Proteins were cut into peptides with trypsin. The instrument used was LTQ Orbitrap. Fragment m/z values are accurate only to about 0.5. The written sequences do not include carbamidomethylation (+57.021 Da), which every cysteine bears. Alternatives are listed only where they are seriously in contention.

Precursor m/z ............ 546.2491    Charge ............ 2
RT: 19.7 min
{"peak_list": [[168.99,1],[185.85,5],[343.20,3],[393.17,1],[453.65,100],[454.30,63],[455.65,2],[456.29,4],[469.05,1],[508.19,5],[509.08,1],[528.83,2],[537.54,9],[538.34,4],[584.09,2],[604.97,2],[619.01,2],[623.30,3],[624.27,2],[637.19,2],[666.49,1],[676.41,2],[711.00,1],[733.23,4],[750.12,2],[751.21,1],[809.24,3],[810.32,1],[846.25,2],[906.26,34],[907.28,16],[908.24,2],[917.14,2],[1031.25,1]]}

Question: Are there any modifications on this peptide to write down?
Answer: Negative.

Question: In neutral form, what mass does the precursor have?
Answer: Taking the proton mass 1.00728 off the m/z and then multiplying by 2 gives 1090.484 Da.

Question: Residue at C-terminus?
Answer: R, that is, arginine.

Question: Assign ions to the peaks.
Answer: {"508.19": "y4", "623.30": "y5", "809.24": "y6", "906.26": "y7", "453.65": "y7^2", "185.85": "b2", "584.09": "b5", "846.25": "b7", "168.99": "b2-NH3", "509.08": "y4 isotope", "624.27": "y5 isotope", "810.32": "y6 isotope", "907.28": "y7 isotope"}

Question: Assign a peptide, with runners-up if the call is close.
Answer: ANPWDDFAR
Est. probability: 99%
Alternative assignments: none

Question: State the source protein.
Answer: 30S ribosomal protein S1 (rpsA, A0A1C0XIZ7, Ralstonia pickettii), residues 354 to 362 (not unique: other genes encoding it, 1).

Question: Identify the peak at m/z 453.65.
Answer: The signal at m/z 453.65 corresponds to y7^2, namely the last 7 residues (PWDDFAR), charge 2+.

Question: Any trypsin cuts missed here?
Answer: None present.

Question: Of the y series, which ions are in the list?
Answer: y4, y5, y6 and y7.